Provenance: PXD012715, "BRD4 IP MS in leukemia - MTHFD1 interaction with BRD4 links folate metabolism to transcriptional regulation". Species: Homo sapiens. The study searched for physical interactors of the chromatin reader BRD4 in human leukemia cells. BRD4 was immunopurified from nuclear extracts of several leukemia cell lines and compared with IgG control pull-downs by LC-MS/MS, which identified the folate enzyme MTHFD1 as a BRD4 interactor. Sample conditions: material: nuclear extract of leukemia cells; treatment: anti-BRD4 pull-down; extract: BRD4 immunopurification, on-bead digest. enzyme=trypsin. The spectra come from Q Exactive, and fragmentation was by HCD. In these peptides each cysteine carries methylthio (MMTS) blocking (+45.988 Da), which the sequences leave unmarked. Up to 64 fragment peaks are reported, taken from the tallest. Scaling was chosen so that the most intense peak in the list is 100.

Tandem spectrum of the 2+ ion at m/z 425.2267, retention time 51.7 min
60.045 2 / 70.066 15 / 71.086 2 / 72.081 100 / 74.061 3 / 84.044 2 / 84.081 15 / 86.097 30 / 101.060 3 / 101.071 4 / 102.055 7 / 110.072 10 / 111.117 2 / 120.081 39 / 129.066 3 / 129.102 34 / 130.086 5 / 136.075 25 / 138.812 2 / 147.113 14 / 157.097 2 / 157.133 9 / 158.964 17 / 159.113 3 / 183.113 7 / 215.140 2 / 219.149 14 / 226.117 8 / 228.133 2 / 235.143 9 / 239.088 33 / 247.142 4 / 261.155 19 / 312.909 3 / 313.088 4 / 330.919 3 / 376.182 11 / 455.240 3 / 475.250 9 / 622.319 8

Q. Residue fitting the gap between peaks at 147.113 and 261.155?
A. gap=114.042; residue=asparagine (N); residue mass=114.043

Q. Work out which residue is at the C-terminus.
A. Lysine, i.e. K.

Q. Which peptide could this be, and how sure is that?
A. AGVFVDNK
Confidence: almost certain

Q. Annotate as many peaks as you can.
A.
72.08 → imm. V
120.08 → imm. F
129.10 → y1-H2O
261.16 → y2
84.08 → imm. K-NH3
147.11 → y1
219.15 → internal VF-CO
376.18 → y3
475.25 → y4
622.32 → y5
130.09 → y1-NH3
101.07 → a2
247.14 → internal VF
129.07 → b2
157.10 → internal GV
228.13 → b3